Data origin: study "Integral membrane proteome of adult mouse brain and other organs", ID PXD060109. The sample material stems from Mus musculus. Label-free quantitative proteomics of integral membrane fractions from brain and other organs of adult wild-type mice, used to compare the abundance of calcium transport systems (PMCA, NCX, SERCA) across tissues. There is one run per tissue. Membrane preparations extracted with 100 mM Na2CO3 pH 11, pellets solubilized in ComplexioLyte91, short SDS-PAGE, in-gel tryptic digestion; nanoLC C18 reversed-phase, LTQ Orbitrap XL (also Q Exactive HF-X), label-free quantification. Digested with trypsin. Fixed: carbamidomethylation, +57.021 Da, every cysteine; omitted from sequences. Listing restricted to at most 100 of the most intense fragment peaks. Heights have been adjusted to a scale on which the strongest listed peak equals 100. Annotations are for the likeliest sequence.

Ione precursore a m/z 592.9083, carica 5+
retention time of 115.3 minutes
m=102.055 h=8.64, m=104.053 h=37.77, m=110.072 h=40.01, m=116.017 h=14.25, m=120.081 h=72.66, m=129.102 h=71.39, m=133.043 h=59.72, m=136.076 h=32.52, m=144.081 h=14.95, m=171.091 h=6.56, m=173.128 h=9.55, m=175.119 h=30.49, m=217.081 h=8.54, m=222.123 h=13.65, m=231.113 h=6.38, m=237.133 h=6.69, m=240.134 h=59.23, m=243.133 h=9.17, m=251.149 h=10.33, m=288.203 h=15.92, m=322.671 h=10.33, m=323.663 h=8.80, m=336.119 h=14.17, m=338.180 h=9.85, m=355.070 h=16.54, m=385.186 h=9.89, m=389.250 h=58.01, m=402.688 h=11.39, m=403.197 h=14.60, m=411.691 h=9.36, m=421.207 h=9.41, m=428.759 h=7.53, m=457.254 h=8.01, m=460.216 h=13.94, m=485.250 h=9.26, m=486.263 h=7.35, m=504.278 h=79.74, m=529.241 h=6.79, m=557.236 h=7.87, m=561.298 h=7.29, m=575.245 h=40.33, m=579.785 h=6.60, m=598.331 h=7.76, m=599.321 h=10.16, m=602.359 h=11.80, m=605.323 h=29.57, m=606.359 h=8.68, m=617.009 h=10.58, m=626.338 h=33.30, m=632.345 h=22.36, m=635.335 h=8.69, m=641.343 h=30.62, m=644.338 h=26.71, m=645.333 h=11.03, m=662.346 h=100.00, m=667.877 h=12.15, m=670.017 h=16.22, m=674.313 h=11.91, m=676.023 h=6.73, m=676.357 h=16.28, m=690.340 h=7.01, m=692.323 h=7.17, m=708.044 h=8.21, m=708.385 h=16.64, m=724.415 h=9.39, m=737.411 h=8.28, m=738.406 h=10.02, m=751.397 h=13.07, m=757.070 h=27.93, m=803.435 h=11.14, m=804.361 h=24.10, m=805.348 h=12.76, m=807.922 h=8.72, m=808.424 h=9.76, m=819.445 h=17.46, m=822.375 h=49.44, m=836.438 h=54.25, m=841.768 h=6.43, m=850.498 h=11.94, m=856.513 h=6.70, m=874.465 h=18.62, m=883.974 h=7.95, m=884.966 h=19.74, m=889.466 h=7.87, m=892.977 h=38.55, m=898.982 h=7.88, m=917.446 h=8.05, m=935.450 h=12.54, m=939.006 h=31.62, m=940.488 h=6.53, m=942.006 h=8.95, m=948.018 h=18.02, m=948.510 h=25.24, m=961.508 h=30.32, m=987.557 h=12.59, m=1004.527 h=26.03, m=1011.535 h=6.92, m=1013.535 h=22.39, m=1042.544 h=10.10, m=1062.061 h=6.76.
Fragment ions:
- 175.119: y_1+ +R
- 288.203: y_2+ +I
- 389.250: y_3+ +T
- 504.278: y_4+ +D
- 605.323: y_5+ +T
- 662.346: y_6+ +G
- 822.375: y_7+ +C
- 411.691: y_7++
- 807.922: y_14++
- 836.438: y_15++ +G
- 892.977: y_16++ +L
- 961.508: y_17++ +H
- 641.343: y_17+++
- 708.044: y_19+++ +TV
- 757.070: y_20+++ +F
- 421.207: b_3+ +EKY
- 692.323: b_6+ +GDV
- 645.333: b_11++
- 599.321: b_16+++
- 948.018: b_17++ +V
- 632.345: b_17+++
- 1013.535: b_18++ +M
- 676.023: b_18+++
- 486.263: y_4-H2O+
- 644.338: y_6-H2O+
- 322.671: y_6-H2O++
- 804.361: y_7-H2O+
- 805.348: y_7-NH3+
- 402.688: y_7-H2O++
- 917.446: y_8-H2O+
- 883.974: y_16-H2O++
- 240.134: b_2-H2O+
- 403.197: b_3-H2O+
- 460.216: b_4-H2O+
- 575.245: b_5-H2O+
- 674.313: b_6-H2O+
- 579.785: b_10-H2O++
- 889.466: b_16-H2O++
- 939.006: b_17-H2O++
- 1004.527: b_18-H2O++
- 102.055: a_1+
- 217.081: TD internal
- 237.133: VH internal
- 251.149: HL internal
- 336.119: YGD internal
- 338.180: TVH internal
- 485.250: FTVH internal
- 104.053: imm(M)
- 110.072: imm(H)
- 120.081: imm(F)
- 133.043: imm(C(cam))
- 136.076: imm(Y)
- 708.385: y_19+++ M+1
- 808.424: y_14++ M+1
Assignment: EKYGDVFTVHLGPRPVVMLCGTDTIR
How sure: 99%
Could also be: nothing close
Mods: only the fixed ones | Calculated mass: 2959.5048 Da | Bond coverage: 17 of 25 | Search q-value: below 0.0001 | Precursor neutral mass: 2959.505 Da | Order not fixed by the main ion series: E1-Y3, G4-V6, T8-V9, P13-V16